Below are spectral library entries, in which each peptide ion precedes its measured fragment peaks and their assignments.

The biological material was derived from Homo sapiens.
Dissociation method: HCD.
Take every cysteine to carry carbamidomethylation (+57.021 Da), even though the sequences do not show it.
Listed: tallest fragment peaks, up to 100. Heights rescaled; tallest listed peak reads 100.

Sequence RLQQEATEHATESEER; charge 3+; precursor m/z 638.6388
110.066;3.9
110.072;70.8 "Imm-H"
112.088;4.5 "Imm-R-NH3"
163.571;4.9
163.633;4.4
164.984;4.9
175.120;27.8 "y1"
182.236;4.7
188.919;5.8
209.105;10.1 "internal HA"
214.748;5.3
256.457;6.3
278.090;6.7
304.162;59.8 "y2"
407.407;8.6
427.518;7.1
479.715;9.7 "y8 2+"
520.239;30.9 "y4"
523.481;7.2
547.277;30.9 "b9 2+"
552.230;8.3
610.301;8.1
632.971;32.0 "prec-NH3 3+"
649.280;12.3 "y5"
655.354;34.2 "b5"
726.394;9.4 "b6"
750.332;81.6 "y6"
821.368;74.5 "y7"
827.430;8.7 "b7"
956.482;100.0 "b8"
958.458;10.2
1233.828;11.5
1926.682;11.3
Chance of being right: 99%

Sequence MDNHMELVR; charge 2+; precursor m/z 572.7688
110.072;14.1 "Imm-H"
120.082;1.5
129.103;4.5
130.087;1.2
136.077;4.8
143.119;2.5
147.113;1.3
157.134;15.7
158.093;1.6 "y1-NH3"
166.062;1.5
169.097;1.1
170.093;1.4
171.113;2.1
175.120;17.5 "y1"
181.110;1.5
185.129;30.9
197.094;1.2
199.182;1.5
201.070;1.9
209.104;7.8
214.119;16.7
218.098;2.7
218.153;1.1
219.081;1.4 "a2"
235.083;2.0
239.176;1.9
245.130;2.1
246.092;7.1
247.075;2.4 "b2"
252.111;2.0
254.561;1.2
255.146;15.4
257.162;1.5 "y2-NH3"
258.144;1.3
269.107;1.4
272.172;8.6
274.188;2.8 "y2"
284.198;2.3
285.158;2.2
317.168;1.3
322.187;2.0
328.132;2.3
329.790;1.1
345.162;12.0
346.160;1.4
353.221;2.2
361.120;1.5 "b3"
367.138;2.6 "internal DNH"
370.246;1.7 "y3-NH3"
381.216;1.5
387.273;5.1 "y3"
392.670;1.7
392.713;17.3 "y6 2+"
397.703;1.5
398.244;1.2
399.209;1.8
402.316;1.5
416.195;2.1
419.241;2.5
423.700;2.5
432.707;6.9
441.222;6.3 "y7-NH3 2+"
449.736;10.7 "y7 2+"
453.155;1.8
453.285;2.8
470.184;7.1 "a4"
484.260;1.6
489.723;3.7
498.178;7.1 "b4"
498.738;2.7 "y8-NH3 2+"
499.171;1.2
499.268;2.1
507.247;8.6 "y8 2+"
512.740;1.4
516.297;100.0
529.284;1.7
555.247;2.0
555.738;1.4
564.255;10.0 "prec-NH3 2+"
611.317;1.5
615.364;27.3
622.314;1.7
635.306;4.7
645.397;1.9
647.358;39.1 "y5"
746.404;22.1
784.416;13.3 "y6"
786.415;1.7
803.449;1.5
843.425;4.4
860.449;54.5
898.457;6.6 "y7"
959.516;18.9
986.742;2.4
996.459;2.3 "y8-NH3"
1013.489;8.7 "y8"
1014.517;3.2
1027.991;2.6
1028.514;2.2
1030.559;5.2
Chance of being right: 99%

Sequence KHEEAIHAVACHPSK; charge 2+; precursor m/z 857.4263
110.071;57.9 "Imm-H"
113.468;6.3
129.102;14.5 "y1-H2O"
147.112;8.6 "y1"
175.118;11.3
216.354;6.0
231.123;50.9
234.143;25.0 "y2"
242.015;6.1
266.161;11.4 "b2"
331.196;100.0 "y3"
377.192;13.1 "b3-H2O"
435.269;10.7
511.245;7.9
524.247;7.1 "b4"
550.256;12.8
574.428;7.1
580.270;14.3
595.281;9.6 "b5"
623.798;9.0 "b11 2+"
628.276;11.1 "y5"
648.306;7.2
664.356;10.8
678.329;10.6
699.319;26.2 "y6"
708.362;15.3 "b6"
721.314;11.9
792.454;76.3
793.355;37.5
793.877;65.1
845.419;12.4 "b7"
848.919;25.8 "prec-NH3 2+"
855.400;41.1
869.422;24.6 "y8"
916.454;11.4 "b8"
1006.483;42.8 "y9"
1119.552;11.2 "y10"
1246.590;10.4 "b11"
1315.824;8.1
1383.643;26.5 "b12"
1449.655;11.9
Chance of being right: 99%

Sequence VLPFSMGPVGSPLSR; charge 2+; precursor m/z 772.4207
101.072;14.1
101.704;3.4
102.658;3.1
108.399;3.1
110.072;6.5
115.086;3.8
116.107;3.7
120.081;38.7 "Imm-F"
127.087;5.4
129.066;6.7
129.103;36.3 "internal VG-CO"
130.066;4.0
130.087;14.5
136.076;18.6
143.081;5.1
143.118;6.3
147.113;21.7
157.098;3.7 "internal VG"
157.133;4.2
167.549;3.1
171.035;3.1
173.129;5.5 "internal LS-CO"
175.119;23.3 "y1"
183.150;12.2 "internal LP-CO"
185.130;11.9
185.165;34.6 "a2"
186.087;6.6
187.143;3.3
197.129;3.2 "internal PV"
199.180;5.7
201.123;6.1 "internal LS"
211.144;5.3 "internal LP"
213.160;19.4 "b2"
215.140;5.2
217.134;61.8
225.043;3.5
227.176;7.6
239.095;6.5
244.133;3.3
245.128;46.7 "y2-NH3"
254.149;5.0 "internal GPV"
258.145;3.8
260.197;3.9
272.070;13.7
289.097;4.3
304.850;6.9
314.149;6.9 "internal PFS-H2O"
332.160;52.6 "internal PFS"
343.106;6.0
428.319;3.4
430.295;4.1
444.225;3.6
445.194;4.8
446.324;3.7
472.292;6.3 "y4"
473.282;5.8
557.815;4.0
559.320;7.8 "y5"
595.372;5.7
606.316;4.9
613.385;8.3
616.344;25.0 "y6"
640.344;4.9
657.344;6.1 "b6-H2O"
658.358;15.7
662.306;16.2
666.346;26.5 "y13 2+"
680.315;100.0
698.324;16.5
715.412;3.9 "y7"
812.462;61.0 "y8"
814.456;3.8
864.465;4.0
869.483;94.5 "y9"
1000.523;29.4 "y10"
1060.531;3.7
1087.554;78.2 "y11"
1234.632;26.1 "y12"
1268.194;4.4
1300.676;6.6
1302.702;4.2
1331.682;33.4 "y13"
1332.668;16.9
Chance of being right: 99%